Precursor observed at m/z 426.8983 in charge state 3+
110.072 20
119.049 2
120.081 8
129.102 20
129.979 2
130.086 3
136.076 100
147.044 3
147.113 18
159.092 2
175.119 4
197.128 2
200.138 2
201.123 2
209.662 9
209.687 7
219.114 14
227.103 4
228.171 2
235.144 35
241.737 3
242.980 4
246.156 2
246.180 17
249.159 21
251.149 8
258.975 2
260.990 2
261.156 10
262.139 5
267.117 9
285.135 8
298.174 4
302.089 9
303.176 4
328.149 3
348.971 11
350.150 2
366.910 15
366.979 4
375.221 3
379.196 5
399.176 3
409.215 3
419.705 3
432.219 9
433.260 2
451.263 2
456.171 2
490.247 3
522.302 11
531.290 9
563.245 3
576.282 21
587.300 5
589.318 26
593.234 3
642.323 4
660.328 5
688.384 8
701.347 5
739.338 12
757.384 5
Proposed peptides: {"HLSLAPEVEQR": "99%"}
Modifications: none; Mass error: +0.2 ppm; Share of listed intensity explained: 16%; Bonds covered: 8 of 10; Precursor neutral mass: 1277.673 Da; Residues whose order the peaks leave open: H1-L2, S3-L4
Peak annotations: immonium H = 110.072; y1 = 175.119; b2 = 251.149; y2 = 303.176; y6++ = 379.196; y3 = 432.219; b4-H2O = 433.260; b4 = 451.263; b5 = 522.302; y4 = 531.290; y5-H2O = 642.323; y5 = 660.328; y6 = 757.384

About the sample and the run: Organism(s): Arabidopsis thaliana. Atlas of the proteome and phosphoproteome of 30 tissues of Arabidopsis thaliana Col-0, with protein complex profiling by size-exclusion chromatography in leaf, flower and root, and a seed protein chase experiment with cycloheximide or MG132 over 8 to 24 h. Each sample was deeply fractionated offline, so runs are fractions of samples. Sample conditions: strain: Columbia-0; genotype: wild type. Digestion protease: trypsin. Measured on Q Exactive HF (HCD).